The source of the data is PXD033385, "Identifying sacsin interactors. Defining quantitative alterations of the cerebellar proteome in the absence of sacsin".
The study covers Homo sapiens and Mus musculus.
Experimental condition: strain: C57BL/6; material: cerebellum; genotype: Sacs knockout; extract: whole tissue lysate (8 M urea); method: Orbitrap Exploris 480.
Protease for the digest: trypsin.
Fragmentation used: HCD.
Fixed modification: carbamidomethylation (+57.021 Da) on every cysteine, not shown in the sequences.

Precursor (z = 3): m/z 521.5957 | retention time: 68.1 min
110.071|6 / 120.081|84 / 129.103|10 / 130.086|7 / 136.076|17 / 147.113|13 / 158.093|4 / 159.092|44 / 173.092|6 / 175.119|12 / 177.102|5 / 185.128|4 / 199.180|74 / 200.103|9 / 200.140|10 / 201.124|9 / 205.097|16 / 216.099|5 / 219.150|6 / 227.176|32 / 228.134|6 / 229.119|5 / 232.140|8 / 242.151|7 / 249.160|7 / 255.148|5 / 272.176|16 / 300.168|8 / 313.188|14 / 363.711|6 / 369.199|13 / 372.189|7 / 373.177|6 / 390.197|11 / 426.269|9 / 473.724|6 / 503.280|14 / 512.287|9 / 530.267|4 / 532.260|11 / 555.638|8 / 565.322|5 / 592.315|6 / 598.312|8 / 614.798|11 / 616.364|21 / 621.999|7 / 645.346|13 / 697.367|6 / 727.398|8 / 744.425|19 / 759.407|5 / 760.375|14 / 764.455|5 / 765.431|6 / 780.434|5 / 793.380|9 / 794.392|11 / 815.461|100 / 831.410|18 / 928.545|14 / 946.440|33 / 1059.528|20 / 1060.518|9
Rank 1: FGLWLDADLYHGR (prob. 99%)
Molecular formula: C74H103N19O19
Calculated monoisotopic mass: 1561.7678 Da
Mass error: -1.6 ppm
Precursor neutral mass: 1561.765 Da
Fragment matches: imm. H = 110.07, imm. F = 120.08, imm. Y = 136.08, y1-NH3 = 158.09, imm. W = 159.09, y1 = 175.12, a2 = 177.10, b2 = 205.10, y2 = 232.14, b3-H2O = 300.17, y3 = 369.20, y8^2+ = 473.72, y9^2+ = 530.27, y4 = 532.26, y10-NH3^2+ = 614.80, y5 = 645.35, y6 = 760.38, y7 = 831.41, y8 = 946.44, y9 = 1059.53